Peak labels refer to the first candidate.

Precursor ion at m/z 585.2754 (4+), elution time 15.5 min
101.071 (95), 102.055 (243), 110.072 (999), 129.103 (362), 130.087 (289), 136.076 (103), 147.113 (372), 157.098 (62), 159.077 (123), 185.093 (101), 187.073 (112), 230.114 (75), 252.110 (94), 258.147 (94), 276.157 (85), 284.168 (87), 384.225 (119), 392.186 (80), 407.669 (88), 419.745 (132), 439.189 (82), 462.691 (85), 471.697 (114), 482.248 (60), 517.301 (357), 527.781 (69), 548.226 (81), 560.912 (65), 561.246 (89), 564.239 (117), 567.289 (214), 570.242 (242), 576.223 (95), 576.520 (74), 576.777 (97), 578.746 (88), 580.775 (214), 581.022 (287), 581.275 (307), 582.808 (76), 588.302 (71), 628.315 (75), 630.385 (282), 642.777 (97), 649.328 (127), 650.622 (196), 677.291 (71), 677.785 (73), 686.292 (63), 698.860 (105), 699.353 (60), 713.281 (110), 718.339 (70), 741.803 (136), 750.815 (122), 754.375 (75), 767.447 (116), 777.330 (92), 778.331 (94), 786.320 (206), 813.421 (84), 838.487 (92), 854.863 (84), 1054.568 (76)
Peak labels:
147.113 y1 +K
276.157 y2 +E
517.301 y5 +AGL
630.385 y6 +I
767.447 y7 +H
384.225 y7++
838.487 y8 +A
419.745 y8++
1054.568 y10 +SE
527.781 y10++
649.328 y12++ +DQ
698.860 y13++ +V
813.421 y15++ +TQ
588.302 y16+++ +H
187.073 b2 +GE
576.223 b5 +DHH
713.281 b6 +H
407.669 b7++ +T
471.697 b8++ +Q
578.746 b10++ +VD
642.777 b11++ +Q
686.292 b12++ +S
750.815 b13++ +E
786.320 b14++ +A
854.863 b15++ +H
570.242 b15+++
650.622 b18+++ +IAG
129.103 y1-H2O
130.087 y1-NH3
258.147 y2-H2O
582.808 y11-H2O++
754.375 y14-NH3++
462.691 b8-H2O++
677.291 b12-H2O++
677.785 b12-NH3++
741.803 b13-H2O++
777.330 b14-H2O++
159.077 a2
548.226 a5
580.775 precursor-H2O++++
581.022 precursor-NH3++++
230.114 internal TQ
101.071 Q immonium
102.055 E immonium
110.072 H immonium
581.275 precursor-NH3++++ M+1
Sequence: GEDHHHTQVDQSEAHIAGLEK
P(correct): 99%
Also possible: nothing close
Modifications: none
Theoretical neutral mass: 2337.0734 Da
Share of listed intensity explained: 82%
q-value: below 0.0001
Neutral mass: 2337.072 Da

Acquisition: The origin of the sample is Saccharomyces cerevisiae. Percoll-gradient purified mitochondria from YPGlyA-grown cells, guanidine lysis, acetone precipitation, tryptic digestion; Evosep One with Orbitrap Exploris 480, DDA positive mode; searches include phosphoadenosine (HKSTY) and phosphorylation variable modifications. The sample: material: mitochondria; method: Orbitrap Exploris 480, DDA positive mode. Digest: trypsin.